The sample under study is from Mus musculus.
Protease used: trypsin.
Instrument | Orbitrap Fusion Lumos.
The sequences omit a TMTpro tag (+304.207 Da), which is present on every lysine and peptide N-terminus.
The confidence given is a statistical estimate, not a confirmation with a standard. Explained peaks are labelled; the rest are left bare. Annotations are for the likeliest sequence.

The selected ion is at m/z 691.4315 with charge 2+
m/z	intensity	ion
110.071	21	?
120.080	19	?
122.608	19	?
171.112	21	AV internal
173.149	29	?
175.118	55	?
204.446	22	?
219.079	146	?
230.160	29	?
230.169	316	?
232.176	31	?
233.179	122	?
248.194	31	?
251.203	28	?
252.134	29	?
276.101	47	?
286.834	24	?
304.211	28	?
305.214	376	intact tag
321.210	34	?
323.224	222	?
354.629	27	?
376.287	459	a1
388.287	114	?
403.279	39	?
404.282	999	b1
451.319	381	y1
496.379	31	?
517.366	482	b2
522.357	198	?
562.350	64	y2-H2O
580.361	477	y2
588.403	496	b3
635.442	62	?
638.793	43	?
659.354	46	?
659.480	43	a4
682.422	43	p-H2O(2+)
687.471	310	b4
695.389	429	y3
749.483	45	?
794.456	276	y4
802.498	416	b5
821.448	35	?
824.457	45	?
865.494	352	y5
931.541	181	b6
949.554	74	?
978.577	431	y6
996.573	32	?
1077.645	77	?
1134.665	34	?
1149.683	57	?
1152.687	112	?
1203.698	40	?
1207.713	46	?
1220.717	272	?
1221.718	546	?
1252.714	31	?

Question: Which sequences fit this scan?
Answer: VIAVN(deam)EK, almost certain, 99%

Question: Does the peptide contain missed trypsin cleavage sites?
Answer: There are none.

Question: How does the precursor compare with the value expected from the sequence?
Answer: Calculated m/z: 691.4310; error: +0.8 ppm.